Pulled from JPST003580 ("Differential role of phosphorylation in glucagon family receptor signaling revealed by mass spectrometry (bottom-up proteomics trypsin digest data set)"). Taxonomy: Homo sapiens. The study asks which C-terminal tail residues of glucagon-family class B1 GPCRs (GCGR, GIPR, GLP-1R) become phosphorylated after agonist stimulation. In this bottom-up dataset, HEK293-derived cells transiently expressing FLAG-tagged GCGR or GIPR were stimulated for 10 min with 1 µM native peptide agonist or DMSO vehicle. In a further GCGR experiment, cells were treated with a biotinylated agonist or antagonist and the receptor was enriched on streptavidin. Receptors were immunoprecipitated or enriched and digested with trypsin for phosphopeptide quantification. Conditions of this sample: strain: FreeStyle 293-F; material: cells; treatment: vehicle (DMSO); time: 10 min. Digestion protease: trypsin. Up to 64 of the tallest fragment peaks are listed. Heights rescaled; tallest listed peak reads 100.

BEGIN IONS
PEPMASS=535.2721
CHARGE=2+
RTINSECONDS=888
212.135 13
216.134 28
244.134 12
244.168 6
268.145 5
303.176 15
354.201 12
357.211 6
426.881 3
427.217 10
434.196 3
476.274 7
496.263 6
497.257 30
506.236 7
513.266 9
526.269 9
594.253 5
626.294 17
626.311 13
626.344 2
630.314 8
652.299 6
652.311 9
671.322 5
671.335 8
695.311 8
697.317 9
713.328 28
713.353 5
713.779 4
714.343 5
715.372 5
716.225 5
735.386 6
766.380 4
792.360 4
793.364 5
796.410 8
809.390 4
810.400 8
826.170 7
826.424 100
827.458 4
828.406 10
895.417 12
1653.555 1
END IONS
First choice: [Carbamidomethyl]-SVLSEGHQR
Confidence: 0.65
Precursor neutral mass: 1068.530 Da
Fragment assignments: 826.424 is y7 | 497.257 is y4 | 713.328 is y6 | 216.134 is a2 | 626.294 is y5 | 303.176 is y2 | 244.134 is b2 | 895.417 is b8 | 526.269 is precursor-H2O^2 | 630.314 is b6 | 695.311 is y6-H2O | 357.211 is b3 | 809.390 is y7-NH3